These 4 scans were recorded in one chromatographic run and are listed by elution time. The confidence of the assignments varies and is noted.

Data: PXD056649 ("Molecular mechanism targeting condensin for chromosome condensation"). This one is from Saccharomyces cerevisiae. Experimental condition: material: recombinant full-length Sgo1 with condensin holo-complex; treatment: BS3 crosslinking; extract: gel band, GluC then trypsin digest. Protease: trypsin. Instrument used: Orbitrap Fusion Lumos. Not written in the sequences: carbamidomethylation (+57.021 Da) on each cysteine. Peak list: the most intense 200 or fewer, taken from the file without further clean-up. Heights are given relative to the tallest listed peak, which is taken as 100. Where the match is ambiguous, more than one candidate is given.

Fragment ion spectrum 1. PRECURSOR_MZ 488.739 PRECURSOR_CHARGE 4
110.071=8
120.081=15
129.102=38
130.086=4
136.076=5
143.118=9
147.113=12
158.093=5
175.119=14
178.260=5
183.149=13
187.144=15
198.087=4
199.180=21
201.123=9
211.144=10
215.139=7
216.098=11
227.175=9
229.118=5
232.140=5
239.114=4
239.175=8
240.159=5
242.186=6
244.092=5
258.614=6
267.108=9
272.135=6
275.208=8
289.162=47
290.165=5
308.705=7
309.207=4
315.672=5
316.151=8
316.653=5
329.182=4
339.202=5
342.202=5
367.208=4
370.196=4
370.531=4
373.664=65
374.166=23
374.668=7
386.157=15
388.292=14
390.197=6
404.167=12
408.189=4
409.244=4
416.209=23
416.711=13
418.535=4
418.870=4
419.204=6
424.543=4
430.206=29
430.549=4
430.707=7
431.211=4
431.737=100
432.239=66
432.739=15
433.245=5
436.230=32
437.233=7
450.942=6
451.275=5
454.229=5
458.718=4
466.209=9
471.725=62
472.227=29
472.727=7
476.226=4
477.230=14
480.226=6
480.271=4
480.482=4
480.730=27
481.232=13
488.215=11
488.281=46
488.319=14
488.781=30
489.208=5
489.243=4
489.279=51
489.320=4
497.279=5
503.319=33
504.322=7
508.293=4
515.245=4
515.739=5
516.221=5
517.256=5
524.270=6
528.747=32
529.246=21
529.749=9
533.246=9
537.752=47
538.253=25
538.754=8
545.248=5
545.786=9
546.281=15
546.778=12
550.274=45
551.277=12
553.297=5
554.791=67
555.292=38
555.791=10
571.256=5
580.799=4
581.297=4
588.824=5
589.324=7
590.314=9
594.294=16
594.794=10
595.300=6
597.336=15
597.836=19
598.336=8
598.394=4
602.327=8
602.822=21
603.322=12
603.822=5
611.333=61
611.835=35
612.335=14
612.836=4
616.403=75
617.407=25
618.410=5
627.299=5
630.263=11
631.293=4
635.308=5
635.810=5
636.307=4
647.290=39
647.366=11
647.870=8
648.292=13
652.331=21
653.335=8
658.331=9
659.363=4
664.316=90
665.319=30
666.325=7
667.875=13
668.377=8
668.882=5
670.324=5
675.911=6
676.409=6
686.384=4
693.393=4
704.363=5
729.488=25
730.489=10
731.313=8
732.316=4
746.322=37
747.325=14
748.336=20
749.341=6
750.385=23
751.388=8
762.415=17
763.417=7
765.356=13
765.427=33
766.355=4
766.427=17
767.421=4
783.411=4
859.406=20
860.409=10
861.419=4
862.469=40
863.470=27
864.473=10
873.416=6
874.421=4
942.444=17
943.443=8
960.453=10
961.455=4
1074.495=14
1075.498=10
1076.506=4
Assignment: HEHLNDITNLTNNFGGR (confidence 0.99)
Identified fragments: 110.07 imm(H); 120.08 imm(F); 158.09 y1-17; 175.12 y1; 187.14 internal IT-28; 198.09 internal TN-18; 201.12 internal DI-28; 215.14 internal IT; 216.10 internal TN; 229.12 internal DI; 232.14 y2; 239.11 a2; 267.11 b2; 272.14 y3-17; 289.16 y3; 290.17 y3 isotope; 316.15 b5^2+; 316.65 b5^2+ isotope; 329.18 internal ITN; 373.66 b6^2+; 374.17 b6^2+ isotope; 374.67 b6^2+ 2nd isotope; 386.16 b3-18; 404.17 b3; 419.20 y4-17; 430.21 b7^2+; 430.71 b7^2+ isotope; 431.21 b7^2+ 2nd isotope; 436.23 y4; 437.23 y4 isotope; 471.73 b8-18^2+; 472.23 b8-18^2+ isotope; 472.73 b8-18^2+ 2nd isotope; 480.73 b8^2+; 481.23 b8^2+ isotope; 517.26 b4; 528.75 b9-18^2+; 529.25 b9-18^2+ isotope; 529.75 b9-18^2+ 2nd isotope; 533.25 y5-17; 537.75 b9^2+; 538.25 b9^2+ isotope; 538.75 b9^2+ 2nd isotope; 550.27 y5; 551.28 y5 isotope; 594.29 b10^2+; 594.79 b10^2+ isotope; 595.30 b10^2+ 2nd isotope; 631.29 b5; 635.81 b11-18^2+; 636.31 b11-18^2+ isotope; 647.29 y6-17; 648.29 y6-17 isotope; 664.32 y6; 665.32 y6 isotope; 666.33 y6 2nd isotope; 746.32 b6; 747.33 b6 isotope; 748.34 y7-17; 749.34 y7-17 isotope; 765.36 y7; 766.36 y7 isotope; 859.41 b7; 860.41 b7 isotope; 861.42 b7 2nd isotope; 942.44 b8-18; 943.44 b8-18 isotope; 960.45 b8; 961.46 b8 isotope; 1074.50 b9; 1075.50 b9 isotope; 1076.51 b9 2nd isotope

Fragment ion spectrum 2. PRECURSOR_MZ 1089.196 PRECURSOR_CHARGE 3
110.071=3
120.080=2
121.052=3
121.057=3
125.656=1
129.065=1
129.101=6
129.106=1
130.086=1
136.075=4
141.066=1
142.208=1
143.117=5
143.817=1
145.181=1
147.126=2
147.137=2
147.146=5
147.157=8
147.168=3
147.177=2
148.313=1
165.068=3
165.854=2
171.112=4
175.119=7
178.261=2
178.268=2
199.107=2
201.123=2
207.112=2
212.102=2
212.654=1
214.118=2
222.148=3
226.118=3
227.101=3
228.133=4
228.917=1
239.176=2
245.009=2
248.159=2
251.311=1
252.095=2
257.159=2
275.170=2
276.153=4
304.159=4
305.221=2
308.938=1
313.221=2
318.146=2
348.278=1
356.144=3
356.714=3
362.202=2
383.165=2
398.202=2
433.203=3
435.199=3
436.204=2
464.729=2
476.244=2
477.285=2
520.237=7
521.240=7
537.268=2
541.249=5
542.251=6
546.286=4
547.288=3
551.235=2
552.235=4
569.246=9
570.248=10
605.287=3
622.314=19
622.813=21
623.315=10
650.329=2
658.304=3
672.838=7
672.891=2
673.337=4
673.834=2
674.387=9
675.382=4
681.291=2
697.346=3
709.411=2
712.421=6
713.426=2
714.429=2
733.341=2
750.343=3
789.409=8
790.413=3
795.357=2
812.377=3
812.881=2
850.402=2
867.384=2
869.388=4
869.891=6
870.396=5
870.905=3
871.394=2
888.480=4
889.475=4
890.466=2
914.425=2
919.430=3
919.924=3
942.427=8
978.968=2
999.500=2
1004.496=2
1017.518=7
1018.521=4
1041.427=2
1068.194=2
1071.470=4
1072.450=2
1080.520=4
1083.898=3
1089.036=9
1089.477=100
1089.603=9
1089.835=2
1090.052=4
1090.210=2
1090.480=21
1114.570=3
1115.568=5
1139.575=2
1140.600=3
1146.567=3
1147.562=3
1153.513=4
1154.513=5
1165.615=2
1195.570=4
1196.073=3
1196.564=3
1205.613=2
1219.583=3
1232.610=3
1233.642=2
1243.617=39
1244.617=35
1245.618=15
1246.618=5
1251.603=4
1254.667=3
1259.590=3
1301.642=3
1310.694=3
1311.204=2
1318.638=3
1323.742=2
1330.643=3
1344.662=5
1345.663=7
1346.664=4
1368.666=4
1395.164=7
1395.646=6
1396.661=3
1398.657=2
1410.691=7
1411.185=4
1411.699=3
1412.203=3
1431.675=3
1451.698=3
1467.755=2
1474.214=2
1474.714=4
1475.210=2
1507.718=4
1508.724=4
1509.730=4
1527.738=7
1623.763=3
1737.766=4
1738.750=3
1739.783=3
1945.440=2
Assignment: LFTNYITATAFTCGMDDLRLTAEGNKWR (confidence 0.55); alternatively none of these (confidence 0.45)
Identified fragments: 120.08 imm(F); 136.08 imm(Y); 175.12 y1; 362.20 b3; 476.24 b4; 1243.62 b11; 1244.62 b11 isotope; 1245.62 b11 2nd isotope; 1246.62 b11 3rd isotope; 1344.66 b12; 1345.66 b12 isotope; 1346.66 b12 2nd isotope; 1395.65 y24^2+

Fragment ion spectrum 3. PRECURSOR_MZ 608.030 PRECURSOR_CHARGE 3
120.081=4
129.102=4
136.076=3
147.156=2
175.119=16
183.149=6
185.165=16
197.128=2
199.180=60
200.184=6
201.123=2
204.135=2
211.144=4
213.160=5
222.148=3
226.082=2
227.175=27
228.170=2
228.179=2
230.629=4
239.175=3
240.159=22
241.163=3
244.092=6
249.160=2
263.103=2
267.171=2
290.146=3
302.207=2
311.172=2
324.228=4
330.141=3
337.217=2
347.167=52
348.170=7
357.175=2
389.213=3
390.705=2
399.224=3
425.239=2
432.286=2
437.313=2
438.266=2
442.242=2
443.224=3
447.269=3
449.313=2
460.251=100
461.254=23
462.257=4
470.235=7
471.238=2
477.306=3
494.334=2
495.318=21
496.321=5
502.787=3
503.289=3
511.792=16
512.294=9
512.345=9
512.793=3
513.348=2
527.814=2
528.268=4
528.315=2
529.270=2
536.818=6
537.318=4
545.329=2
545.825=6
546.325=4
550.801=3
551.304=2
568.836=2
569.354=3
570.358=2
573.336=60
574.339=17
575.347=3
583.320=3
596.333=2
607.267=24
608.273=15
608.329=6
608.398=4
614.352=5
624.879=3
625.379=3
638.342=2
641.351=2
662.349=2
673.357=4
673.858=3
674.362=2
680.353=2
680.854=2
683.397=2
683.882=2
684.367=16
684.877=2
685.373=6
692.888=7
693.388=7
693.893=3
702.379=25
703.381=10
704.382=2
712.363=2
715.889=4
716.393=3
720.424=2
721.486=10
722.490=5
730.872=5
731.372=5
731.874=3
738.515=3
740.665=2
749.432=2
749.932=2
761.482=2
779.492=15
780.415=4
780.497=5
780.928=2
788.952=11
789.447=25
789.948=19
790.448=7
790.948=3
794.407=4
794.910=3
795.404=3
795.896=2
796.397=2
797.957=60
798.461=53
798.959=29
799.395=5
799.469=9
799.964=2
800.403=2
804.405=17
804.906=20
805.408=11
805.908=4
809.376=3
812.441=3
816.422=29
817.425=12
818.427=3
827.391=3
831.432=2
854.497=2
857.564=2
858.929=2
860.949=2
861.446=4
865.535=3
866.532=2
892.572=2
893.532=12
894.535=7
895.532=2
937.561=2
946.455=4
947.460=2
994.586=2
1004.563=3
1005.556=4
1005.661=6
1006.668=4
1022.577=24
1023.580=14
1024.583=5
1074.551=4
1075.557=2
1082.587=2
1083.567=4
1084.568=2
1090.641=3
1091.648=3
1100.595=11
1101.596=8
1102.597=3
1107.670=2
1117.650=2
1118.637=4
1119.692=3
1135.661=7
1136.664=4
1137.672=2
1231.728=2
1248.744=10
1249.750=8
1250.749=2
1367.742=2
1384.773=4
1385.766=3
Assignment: not identified

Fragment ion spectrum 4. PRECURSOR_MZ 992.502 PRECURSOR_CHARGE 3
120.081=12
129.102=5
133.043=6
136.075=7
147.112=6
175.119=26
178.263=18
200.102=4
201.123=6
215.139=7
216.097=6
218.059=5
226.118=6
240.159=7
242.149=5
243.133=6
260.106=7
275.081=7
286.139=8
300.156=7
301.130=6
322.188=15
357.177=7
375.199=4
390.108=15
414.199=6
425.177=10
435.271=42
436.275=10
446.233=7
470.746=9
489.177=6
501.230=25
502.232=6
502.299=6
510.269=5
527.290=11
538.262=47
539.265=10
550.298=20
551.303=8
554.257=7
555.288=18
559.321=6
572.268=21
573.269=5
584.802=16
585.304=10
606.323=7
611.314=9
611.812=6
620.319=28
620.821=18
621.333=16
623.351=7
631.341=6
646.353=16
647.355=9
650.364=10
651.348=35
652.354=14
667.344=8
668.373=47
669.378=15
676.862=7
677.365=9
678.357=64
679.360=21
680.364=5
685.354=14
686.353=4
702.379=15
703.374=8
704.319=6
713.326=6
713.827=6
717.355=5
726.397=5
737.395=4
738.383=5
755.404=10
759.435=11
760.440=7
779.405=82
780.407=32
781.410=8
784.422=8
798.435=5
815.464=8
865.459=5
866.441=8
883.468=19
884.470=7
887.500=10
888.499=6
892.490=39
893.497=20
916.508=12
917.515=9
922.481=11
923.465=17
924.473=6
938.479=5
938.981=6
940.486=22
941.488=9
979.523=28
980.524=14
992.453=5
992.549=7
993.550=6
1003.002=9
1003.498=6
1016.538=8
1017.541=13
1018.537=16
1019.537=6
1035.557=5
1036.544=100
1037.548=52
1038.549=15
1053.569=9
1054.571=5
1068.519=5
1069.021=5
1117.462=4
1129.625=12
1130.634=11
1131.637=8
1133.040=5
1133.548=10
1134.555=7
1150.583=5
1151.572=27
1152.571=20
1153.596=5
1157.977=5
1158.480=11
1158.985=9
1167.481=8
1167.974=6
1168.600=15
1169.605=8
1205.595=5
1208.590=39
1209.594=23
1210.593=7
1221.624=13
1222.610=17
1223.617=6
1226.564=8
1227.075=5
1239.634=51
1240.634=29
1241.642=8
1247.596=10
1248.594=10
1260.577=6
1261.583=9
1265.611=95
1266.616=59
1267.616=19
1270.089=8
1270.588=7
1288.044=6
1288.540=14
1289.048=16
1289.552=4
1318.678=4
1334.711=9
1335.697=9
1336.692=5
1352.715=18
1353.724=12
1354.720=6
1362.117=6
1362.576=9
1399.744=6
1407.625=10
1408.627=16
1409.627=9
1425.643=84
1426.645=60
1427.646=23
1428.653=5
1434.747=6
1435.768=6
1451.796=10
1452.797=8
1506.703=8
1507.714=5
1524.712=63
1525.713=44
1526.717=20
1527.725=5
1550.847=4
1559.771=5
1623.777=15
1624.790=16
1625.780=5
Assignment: QAAGNLISQGIDALVVCGGDGSLTGADLFR (confidence 0.99)
Identified fragments: 120.08 imm(F); 133.04 imm(C(cam)); 175.12 y1; 200.10 b2; 201.12 internal IS; 215.14 internal LT; 216.10 internal SQ; 218.06 internal CG; 260.11 internal VC; 275.08 internal CGG; 286.14 internal GID; 300.16 internal IDA; 322.19 y2; 357.18 internal GIDA; 390.11 internal CGGD; 414.20 internal QGID; 425.18 b5-17; 435.27 y3; 436.28 y3 isotope; 538.26 b6-17; 539.27 b6-17 isotope; 550.30 y4; 551.30 y4 isotope; 555.29 b6; 621.33 y5; 650.36 b7-18; 651.35 b7-17; 652.35 b7-17 isotope; 668.37 b7; 669.38 b7 isotope; 678.36 y6; 679.36 y6 isotope; 680.36 y6 2nd isotope; 704.32 y14-18^2+; 713.33 y14^2+; 713.83 y14^2+ isotope; 737.40 b8-18; 738.38 b8-17; 755.40 b8; 779.41 y7; 780.41 y7 isotope; 781.41 y7 2nd isotope; 865.46 b9-18; 866.44 b9-17; 883.47 b9; 884.47 b9 isotope; 892.49 y8; 893.50 y8 isotope; 922.48 b10-18; 923.47 b10-17; 924.47 b10-17 isotope; 940.49 b10; 941.49 b10 isotope; 979.52 y9; 980.52 y9 isotope; 1018.54 y10-18; 1019.54 y10-18 isotope; 1035.56 b11-18; 1036.54 y10; 1037.55 y10 isotope; 1038.55 y10 2nd isotope; 1053.57 b11; 1054.57 b11 isotope; 1150.58 b12-18; 1151.57 y11; 1152.57 y11 isotope; 1168.60 b12; 1169.61 b12 isotope; 1208.59 y12; 1209.59 y12 isotope; 1210.59 y12 2nd isotope; 1221.62 b13-18; 1222.61 b13-17; 1223.62 b13-17 isotope; 1239.63 b13; 1240.63 b13 isotope; 1241.64 b13 2nd isotope; 1247.60 y13-18; 1248.59 y13-18 isotope; 1265.61 y13; 1266.62 y13 isotope; 1267.62 y13 2nd isotope; 1334.71 b14-18; 1335.70 b14-17; 1336.69 b14-17 isotope; 1352.72 b14; 1353.72 b14 isotope; 1354.72 b14 2nd isotope; 1407.63 y14-18; 1408.63 y14-17; 1409.63 y14-17 isotope; 1425.64 y14; 1426.65 y14 isotope; 1427.65 y14 2nd isotope; 1428.65 y14 3rd isotope; 1434.75 b15-17; 1451.80 b15; 1452.80 b15 isotope; 1506.70 y15-18; 1507.71 y15-18 isotope; 1524.71 y15; 1525.71 y15 isotope; 1526.72 y15 2nd isotope; 1527.73 y15 3rd isotope; 1550.85 b16; 1623.78 y16; 1624.79 y16 isotope; 1625.78 y16 2nd isotope